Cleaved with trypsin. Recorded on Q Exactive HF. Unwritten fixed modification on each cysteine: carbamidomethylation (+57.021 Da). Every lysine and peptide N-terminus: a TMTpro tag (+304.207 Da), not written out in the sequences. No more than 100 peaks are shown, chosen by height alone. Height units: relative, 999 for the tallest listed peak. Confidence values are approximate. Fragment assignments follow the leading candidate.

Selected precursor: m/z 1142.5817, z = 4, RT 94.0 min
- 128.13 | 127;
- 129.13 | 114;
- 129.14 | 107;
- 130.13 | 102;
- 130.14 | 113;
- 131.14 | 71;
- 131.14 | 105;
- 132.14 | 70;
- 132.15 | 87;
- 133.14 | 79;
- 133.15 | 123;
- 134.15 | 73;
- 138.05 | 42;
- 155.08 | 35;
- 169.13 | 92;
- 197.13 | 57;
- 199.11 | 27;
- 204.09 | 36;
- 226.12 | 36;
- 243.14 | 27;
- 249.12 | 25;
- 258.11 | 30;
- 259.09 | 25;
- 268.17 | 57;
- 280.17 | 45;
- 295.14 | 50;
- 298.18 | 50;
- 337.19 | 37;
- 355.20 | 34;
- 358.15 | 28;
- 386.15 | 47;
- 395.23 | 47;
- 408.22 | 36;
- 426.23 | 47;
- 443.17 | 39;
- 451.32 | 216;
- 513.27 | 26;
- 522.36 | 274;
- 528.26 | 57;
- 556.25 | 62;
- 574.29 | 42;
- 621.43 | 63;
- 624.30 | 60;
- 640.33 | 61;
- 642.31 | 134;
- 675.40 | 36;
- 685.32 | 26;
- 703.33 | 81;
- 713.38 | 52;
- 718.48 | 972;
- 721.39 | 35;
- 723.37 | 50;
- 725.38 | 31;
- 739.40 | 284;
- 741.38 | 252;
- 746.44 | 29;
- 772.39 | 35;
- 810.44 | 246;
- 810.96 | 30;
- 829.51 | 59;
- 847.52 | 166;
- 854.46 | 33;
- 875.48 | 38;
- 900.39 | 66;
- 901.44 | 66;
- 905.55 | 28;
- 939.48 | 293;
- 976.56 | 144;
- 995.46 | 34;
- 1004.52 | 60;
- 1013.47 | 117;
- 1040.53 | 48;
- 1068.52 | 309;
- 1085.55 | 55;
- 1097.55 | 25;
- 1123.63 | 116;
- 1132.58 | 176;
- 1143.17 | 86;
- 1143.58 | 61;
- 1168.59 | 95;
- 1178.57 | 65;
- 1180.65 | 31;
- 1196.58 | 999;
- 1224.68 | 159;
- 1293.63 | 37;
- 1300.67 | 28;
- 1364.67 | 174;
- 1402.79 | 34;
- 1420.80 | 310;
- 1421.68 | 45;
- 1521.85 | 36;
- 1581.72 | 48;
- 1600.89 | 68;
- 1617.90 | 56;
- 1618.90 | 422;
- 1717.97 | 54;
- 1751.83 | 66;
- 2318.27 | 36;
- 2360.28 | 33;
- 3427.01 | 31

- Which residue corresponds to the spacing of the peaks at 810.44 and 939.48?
  Taking the difference yields 129.04, in agreement with glutamate (E), residue mass 129.04.

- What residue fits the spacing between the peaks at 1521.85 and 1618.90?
  The gap is 97.05, which matches proline (P), residue mass 97.05.

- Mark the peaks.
  128.13 -> tag reporter; 129.13 -> tag reporter; 129.14 -> tag reporter; 130.13 -> tag reporter; 130.14 -> tag reporter; 131.14 -> tag reporter; 131.14 -> tag reporter; 132.14 -> tag reporter; 132.15 -> tag reporter; 133.14 -> tag reporter; 133.15 -> tag reporter; 134.15 -> tag reporter; 155.08 -> internal PG; 169.13 -> internal VP-CO; 197.13 -> internal VP; 199.11 -> internal PT; 226.12 -> internal QP; 249.12 -> internal TF; 258.11 -> internal EQ; 259.09 -> internal EE; 268.17 -> internal LPG; 280.17 -> internal VPT-H2O; 298.18 -> internal VPT; 355.20 -> internal PGLS; 386.15 -> internal PAGC; 395.23 -> internal VPTP; 426.23 -> internal PGLSA; 443.17 -> internal PAGCG; 451.32 -> y1; 513.27 -> internal PGLSAS; 522.36 -> y2; 556.25 -> internal PAGCGL; 574.29 -> internal PVTFE; 621.43 -> y3; 640.33 -> b3; 675.40 -> b4-CH4SO; 703.33 -> internal PVTFEE; 718.48 -> y4; 721.39 -> b4-H2O; 739.40 -> b4; 746.44 -> b5-CH4SO; 810.44 -> b5; 829.51 -> y5-H2O; 847.52 -> y5; 875.48 -> b6-CH4SO; 939.48 -> b6; 976.56 -> y6; 1004.52 -> b7-CH4SO; 1040.53 -> a7; 1068.52 -> b7; 1123.63 -> y7; 1132.58 -> b8-CH4SO; 1168.59 -> a8; 1178.57 -> b8-H2O; 1196.58 -> b8; 1224.68 -> y8; 1293.63 -> b9; 1300.67 -> b10-CH4SO; 1364.67 -> b10; 1402.79 -> y10-H2O; 1420.80 -> y10; 1421.68 -> b11; 1521.85 -> y11; 1581.72 -> b12; 1600.89 -> y12-H2O; 1618.90 -> y12; 1717.97 -> y13; 1751.83 -> b14

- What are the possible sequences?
  SM(+15.99)TVAEEQPAGCGLSAGELPGLSASEVPTPVTFEEPVAK - 0.99

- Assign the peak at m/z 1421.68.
  The peak at m/z 1421.68 is the ion b11, which here means the first 11 residues (SMTVAEEQPAG), charge 1+.

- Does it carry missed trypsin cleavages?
  None present.

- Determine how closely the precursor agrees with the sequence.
  A theoretical m/z of 1142.5824 puts the error at -0.6 ppm.